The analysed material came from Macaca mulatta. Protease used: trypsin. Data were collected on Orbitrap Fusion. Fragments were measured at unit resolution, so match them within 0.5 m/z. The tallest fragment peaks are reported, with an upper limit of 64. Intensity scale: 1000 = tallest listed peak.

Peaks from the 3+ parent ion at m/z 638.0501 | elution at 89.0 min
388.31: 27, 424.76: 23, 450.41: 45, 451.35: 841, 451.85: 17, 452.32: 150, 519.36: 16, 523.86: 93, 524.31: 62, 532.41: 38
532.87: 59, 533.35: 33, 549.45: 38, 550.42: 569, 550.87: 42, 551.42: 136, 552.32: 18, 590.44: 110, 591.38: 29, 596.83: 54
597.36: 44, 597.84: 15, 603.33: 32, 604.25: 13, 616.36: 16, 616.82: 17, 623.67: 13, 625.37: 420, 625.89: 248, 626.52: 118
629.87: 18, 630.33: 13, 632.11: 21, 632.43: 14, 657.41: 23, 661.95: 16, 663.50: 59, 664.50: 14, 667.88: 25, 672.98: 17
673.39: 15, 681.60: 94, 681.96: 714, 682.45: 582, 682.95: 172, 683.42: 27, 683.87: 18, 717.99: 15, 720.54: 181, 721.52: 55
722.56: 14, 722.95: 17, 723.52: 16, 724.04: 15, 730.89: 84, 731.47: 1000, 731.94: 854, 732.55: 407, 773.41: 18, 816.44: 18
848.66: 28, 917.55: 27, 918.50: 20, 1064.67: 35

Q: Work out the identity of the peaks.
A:
y1	451.35
y2	550.42
y3	663.50
y4	720.54
y5	848.66
b3	590.44
b6	917.55
b7	1064.67
b7++	532.87
b8++	596.83
b9++	625.37
b10++	681.96
b11++	731.47
y2-H2O	532.41
b6-H2O++	450.41
b7-H2O++	523.86
b3 M+1	591.38
y3 M+1	664.50
y4 M+1	721.52
b6 M+1	918.50

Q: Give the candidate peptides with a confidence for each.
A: {"[+304.2071]-TLAPETFQGLVK[+304.2071]": 0.99}

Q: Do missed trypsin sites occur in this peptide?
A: No missed cleavages.